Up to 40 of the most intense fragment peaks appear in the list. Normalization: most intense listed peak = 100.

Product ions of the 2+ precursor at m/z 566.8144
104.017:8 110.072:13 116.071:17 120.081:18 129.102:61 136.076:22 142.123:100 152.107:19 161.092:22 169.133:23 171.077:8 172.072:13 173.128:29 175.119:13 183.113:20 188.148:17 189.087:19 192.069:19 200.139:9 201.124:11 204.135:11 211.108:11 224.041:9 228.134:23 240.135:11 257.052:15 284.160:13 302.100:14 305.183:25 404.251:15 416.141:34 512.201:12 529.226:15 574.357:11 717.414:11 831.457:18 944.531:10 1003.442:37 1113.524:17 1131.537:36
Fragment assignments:
y1-H2O	129.102
y3	305.183
a2	161.092
b2	189.087
y8	831.457
y4	404.251
b3-H2O	284.160
y2	204.135
y6	574.357
y7	717.414
y9	944.531
b2-H2O	171.077
Sequences that fit: {"TSLNE[Methyl]AVVTGK": "90%"}
Mods: methylation on E5 | Molecular formula: C48H85N13O18 | Share of listed intensity explained: 28% | Backbone bonds with an ion: 7 of 10 | Taxon: Bacillus subtilis

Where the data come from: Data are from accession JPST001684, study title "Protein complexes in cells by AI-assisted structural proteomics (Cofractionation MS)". Sampled organism(s): Bacillus subtilis subsp. subtilis str. 168. Conditions of this sample: strain: 168. The proteins were cleaved with trypsin. Measured on Q Exactive.